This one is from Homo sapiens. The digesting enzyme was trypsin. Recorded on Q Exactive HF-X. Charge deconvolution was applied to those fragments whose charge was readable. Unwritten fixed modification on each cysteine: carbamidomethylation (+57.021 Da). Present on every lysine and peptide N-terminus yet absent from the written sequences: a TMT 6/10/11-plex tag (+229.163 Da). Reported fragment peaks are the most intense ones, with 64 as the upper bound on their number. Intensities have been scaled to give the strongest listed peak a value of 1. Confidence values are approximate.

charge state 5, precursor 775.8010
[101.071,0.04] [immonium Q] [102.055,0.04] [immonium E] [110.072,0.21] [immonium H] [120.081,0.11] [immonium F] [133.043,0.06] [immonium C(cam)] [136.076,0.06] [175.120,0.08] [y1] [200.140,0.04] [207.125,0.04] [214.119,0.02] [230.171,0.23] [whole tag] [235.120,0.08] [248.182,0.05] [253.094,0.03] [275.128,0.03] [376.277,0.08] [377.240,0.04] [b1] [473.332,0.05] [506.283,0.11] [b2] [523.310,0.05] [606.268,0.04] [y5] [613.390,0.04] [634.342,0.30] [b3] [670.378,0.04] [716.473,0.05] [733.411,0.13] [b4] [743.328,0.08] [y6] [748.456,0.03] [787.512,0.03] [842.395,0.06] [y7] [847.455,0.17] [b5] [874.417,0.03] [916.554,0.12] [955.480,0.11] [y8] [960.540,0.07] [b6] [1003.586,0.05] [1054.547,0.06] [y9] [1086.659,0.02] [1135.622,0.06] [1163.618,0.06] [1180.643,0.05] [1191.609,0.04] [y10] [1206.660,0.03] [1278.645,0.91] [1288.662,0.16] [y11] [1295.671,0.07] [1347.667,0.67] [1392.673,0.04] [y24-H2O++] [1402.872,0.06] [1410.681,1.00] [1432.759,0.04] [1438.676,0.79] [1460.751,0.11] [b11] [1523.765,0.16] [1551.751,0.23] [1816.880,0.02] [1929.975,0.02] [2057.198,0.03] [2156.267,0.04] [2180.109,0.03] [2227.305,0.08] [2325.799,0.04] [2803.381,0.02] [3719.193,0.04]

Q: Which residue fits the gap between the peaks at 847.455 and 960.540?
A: Subtraction gives 113.085, which matches the residue mass of leucine or isoleucine (L/I) (113.084).

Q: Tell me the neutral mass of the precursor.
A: 3873.969 Da, the result of (m/z minus 1.00728) times 5.

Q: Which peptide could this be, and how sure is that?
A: FEQVNLLDSNAVHHIIHDFQPHVIVHCAAER (0.99)

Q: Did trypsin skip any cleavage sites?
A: Missed cleavages: none.

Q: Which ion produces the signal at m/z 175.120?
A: m/z 175.120, ion y1, the last residue (R), charge 1+.

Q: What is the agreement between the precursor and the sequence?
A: Calc. m/z 775.8010, error -0.1 ppm.

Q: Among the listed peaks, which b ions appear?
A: b1, b2, b3, b4, b5, b6 and b11.